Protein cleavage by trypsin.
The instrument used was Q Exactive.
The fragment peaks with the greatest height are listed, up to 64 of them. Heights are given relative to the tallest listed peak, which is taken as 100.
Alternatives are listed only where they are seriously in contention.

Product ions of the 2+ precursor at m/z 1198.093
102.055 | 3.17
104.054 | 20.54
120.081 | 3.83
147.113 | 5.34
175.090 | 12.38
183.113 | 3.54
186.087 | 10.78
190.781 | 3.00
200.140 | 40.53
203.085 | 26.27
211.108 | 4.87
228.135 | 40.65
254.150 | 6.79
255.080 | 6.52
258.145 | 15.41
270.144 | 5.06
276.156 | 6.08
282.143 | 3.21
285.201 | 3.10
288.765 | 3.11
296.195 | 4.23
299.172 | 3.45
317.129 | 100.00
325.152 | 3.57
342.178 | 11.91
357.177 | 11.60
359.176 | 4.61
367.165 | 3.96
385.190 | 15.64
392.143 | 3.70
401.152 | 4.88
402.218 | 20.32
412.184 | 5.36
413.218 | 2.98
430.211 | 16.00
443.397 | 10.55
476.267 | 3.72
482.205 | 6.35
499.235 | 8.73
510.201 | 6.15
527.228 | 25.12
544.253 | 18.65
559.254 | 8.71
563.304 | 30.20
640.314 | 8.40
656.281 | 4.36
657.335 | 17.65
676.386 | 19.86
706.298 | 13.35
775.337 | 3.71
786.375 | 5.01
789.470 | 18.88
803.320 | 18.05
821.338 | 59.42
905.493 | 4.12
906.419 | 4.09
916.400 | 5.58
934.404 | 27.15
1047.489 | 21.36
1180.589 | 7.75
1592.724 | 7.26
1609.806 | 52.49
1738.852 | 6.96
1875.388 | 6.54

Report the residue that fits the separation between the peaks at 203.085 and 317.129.
The gap equals 114.044 and corresponds to asparagine (N), which has a residue mass of 114.043.

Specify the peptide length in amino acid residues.
It has 22 residues.

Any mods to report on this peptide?
No, nothing to report.

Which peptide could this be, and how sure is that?
- MANINLEPGTSSFEDIISSIEK, 99%

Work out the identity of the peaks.
b3 317.129
y15 1609.806
internal NI 228.135
internal NI-CO 200.140
y5 563.304
b2 203.085
b5-NH3 527.228
Imm-M 104.054
a4 402.218
y6 676.386
y7 789.470
b5 544.253
b6 657.335
b4 430.211
y2-H2O 258.145
a2 175.090
internal NIN 342.178
internal NLE 357.177
internal AN 186.087
b6-NH3 640.314
y10 1180.589
y16 1738.852
y2 276.156
y1 147.113
b7 786.375
Imm-F 120.081
y4 476.267
internal FED 392.143
internal ANI 299.172
Imm-E 102.055

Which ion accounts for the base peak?
The peak at m/z 317.129 belongs to b3, i.e. the first 3 residues (MAN), charge 1+.